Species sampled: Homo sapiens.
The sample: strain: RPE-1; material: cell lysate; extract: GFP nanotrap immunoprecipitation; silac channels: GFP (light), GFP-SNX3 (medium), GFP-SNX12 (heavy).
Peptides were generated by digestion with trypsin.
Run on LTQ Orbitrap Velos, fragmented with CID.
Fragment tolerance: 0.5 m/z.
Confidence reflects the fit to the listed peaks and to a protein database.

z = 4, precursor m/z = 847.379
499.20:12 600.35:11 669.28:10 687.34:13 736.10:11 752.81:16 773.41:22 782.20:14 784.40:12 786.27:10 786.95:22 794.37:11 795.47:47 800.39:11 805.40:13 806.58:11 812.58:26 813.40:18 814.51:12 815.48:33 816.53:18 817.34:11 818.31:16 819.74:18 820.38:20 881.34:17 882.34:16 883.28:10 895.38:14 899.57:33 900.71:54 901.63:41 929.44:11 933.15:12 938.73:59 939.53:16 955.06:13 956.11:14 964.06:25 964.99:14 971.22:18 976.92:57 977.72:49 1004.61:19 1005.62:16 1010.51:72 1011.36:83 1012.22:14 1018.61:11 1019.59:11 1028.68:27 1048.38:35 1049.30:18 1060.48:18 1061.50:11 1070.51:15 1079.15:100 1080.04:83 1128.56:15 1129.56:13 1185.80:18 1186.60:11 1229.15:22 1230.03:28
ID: DELTDLDQSNVTEETPEGEEHHPVADTENK(+8.01) (confidence 99%)
Elemental formula: C132[13C]6H212N36[15N]2O61; Calculated mass: 3385.4797 Da; Cleavages seen: 16 of 29; Source protein: Isoform 3 of SERPINE1 mRNA-binding protein 1 (SERBP1, Q8NC51-3); Species: Homo sapiens; Residues whose order the peaks leave open: D1-E2, D7-Q8, T15-H21, V24-D26, T27-K30
What each peak is: 499.20 [y4] | 669.28 [b6-18] | 687.34 [b6] | 784.40 [y7] | 881.34 [y8] | 899.57 [y16^2] | 938.73 [y25^3] | 964.06 [y17^2] | 976.92 [y26^3] | 1010.51 [y27^3] | 1018.61 [y9] | 1028.68 [y18^2] | 1048.38 [y28^3] | 1079.15 [y19^2] | 1128.56 [y20^2] | 1185.80 [y21^2] | 1229.15 [y22^2]